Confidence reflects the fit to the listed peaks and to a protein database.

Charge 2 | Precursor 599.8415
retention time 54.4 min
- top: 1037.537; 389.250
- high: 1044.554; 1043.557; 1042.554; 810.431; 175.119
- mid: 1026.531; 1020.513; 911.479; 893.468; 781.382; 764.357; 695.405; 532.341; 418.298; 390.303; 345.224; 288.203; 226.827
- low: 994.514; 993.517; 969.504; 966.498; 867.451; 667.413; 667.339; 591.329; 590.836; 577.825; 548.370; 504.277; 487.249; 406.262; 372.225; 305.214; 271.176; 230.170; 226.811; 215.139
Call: (tmtpro)-LNYDTIR (50%); (tmtpro)-INYDTIR (50%)
Matched peaks, taking the likeliest candidate:
175.119: y(1)
215.139: int(TI)
271.176: y(2)-NH3
288.203: y(2)
305.214: tag ion
372.225: y(3)-NH3
389.250: y(3)
390.303: a(1)
418.298: b(1)
487.249: y(4)-NH3
504.277: y(4)
532.341: b(2)
590.836: precursor-H2O 2+
591.329: precursor-NH3 2+
667.339: y(5)
667.413: a(3)
695.405: b(3)
764.357: y(6)-NH3
781.382: y(6)
810.431: b(4)
893.468: b(5)-H2O
911.479: b(5)

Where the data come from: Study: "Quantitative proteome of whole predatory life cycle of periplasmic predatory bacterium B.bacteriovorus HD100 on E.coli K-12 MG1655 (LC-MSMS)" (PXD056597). Organism(s): Bdellovibrio bacteriovorus HD100. Sample details: strain: HD100 and K-12 MG1655; material: cell pellet; genotype: wild type; medium: Ca/HEPES buffer. Enzyme: trypsin. Acquisition instrument: Orbitrap Fusion Lumos.